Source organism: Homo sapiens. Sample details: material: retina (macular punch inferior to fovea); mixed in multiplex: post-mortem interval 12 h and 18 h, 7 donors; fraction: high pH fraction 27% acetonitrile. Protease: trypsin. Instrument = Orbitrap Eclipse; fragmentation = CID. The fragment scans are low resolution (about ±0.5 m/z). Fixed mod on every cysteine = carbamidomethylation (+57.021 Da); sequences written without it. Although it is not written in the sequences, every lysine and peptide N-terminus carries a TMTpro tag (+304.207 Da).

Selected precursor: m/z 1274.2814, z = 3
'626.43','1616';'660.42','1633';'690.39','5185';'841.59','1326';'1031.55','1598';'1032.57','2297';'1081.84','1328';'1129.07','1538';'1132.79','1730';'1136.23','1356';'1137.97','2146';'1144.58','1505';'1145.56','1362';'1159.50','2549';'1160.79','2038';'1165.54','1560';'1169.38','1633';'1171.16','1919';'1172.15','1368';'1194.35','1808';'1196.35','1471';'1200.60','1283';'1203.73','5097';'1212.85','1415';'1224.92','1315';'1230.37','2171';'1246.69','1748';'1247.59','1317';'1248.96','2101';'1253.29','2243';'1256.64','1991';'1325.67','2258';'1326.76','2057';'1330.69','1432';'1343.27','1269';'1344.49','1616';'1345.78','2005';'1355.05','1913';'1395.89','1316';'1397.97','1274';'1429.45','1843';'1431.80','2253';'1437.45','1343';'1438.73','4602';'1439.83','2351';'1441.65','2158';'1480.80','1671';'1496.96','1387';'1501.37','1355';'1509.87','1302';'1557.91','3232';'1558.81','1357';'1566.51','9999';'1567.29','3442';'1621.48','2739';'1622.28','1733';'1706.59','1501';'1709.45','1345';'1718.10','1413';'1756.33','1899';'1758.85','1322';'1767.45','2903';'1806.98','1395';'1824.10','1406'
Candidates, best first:
1. GFDPFMNLVIDECVEM(+15.99)ATSGQQNNIGM(+15.99)VVIR | 85%
2. GFDPFM(+15.99)NLVIDECVEMATSGQQNNIGM(+15.99)VVIR | 5%
The site of the modification is ambiguous.
Modifications: oxidation on M16 and oxidation on M27
Elemental formula: C157[13C]7H263N41[15N]2O53S4
Calculated monoisotopic mass: 3819.8265 Da
Explained intensity: 34%
From protein: Small nuclear ribonucleoprotein G (SNRPG, P62308)
Location: 33-63
Organism: Homo sapiens
Order not shown by the fragments: G1-V9, D11-T18, S19-Q21, G26-V28
Annotation under the best match:
y6: 690.39
y9: 1031.55
b17-H2O++: 1136.23
y10: 1159.50
b9: 1325.67
b9 iso1: 1326.76
y24-H2O++: 1345.78
b22++: 1395.89
y13: 1431.80
b10: 1438.73
b10 iso1: 1439.83
b24++: 1509.87
b25++: 1566.51
b28++: 1718.10
b29++: 1767.45
b30++: 1824.10